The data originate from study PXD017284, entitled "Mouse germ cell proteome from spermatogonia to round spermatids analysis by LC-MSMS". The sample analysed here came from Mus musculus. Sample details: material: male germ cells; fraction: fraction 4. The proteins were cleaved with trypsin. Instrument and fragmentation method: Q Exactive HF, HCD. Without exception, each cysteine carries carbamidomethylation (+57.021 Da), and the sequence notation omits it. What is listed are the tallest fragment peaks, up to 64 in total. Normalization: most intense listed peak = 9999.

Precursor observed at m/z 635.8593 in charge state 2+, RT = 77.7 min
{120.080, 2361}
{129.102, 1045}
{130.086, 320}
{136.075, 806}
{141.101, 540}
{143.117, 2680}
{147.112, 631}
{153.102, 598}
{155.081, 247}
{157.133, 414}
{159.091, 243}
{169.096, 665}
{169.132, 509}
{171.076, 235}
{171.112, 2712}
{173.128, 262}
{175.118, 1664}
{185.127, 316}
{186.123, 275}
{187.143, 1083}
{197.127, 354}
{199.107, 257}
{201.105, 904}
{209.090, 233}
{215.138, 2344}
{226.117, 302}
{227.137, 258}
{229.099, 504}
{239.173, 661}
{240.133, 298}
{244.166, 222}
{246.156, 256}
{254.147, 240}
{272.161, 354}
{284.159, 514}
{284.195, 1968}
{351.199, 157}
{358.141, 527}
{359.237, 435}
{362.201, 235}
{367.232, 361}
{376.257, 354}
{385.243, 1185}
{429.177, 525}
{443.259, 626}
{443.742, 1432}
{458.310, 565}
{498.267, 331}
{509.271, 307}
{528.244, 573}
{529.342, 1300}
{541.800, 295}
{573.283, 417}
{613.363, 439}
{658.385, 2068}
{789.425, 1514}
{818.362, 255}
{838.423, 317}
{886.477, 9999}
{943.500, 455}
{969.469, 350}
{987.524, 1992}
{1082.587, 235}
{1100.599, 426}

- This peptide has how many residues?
  Number of residues: 12.

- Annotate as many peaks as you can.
  175.118 y1 +R; 246.156 y2 +A; 359.237 y3 +I; 458.310 y4 +V; 529.342 y5 +A; 658.385 y6 +E; 789.425 y7 +M; 886.477 y8 +P; 443.742 y8²⁺; 987.524 y9 +T; 1100.599 y10 +L; 171.112 b2 +GL; 284.195 b3 +L; 385.243 b4 +T; 1082.587 y10-H2O; 541.800 y10-H2O²⁺; 153.102 b2-H2O; 367.232 b4-H2O; 143.117 a2; 157.133 IA-CO internal; 185.127 IA internal; 187.143 LT-CO internal; 197.127 LT-H2O internal; 199.107 TP internal; 201.105 PM-CO internal; 215.138 LT internal; 229.099 PM internal; 358.141 PME internal; 429.177 PMEA internal; 528.244 PMEAV internal

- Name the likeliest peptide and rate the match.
  #1 GLLTPMEAVIAR (confident)

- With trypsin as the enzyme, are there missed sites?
  The peptide contains none.

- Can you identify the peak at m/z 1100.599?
  That's y10 at m/z 1100.599, in other words the last 10 residues (LTPMEAVIAR), charge 1+.

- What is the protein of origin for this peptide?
  URB2 ribosome biogenesis 2 homolog (S. cerevisiae) (Urb2, E9Q7L1), residues 273 to 284.

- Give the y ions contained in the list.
  y1, y2, y3, y4, y5, y6, y7, y8, y9 and y10.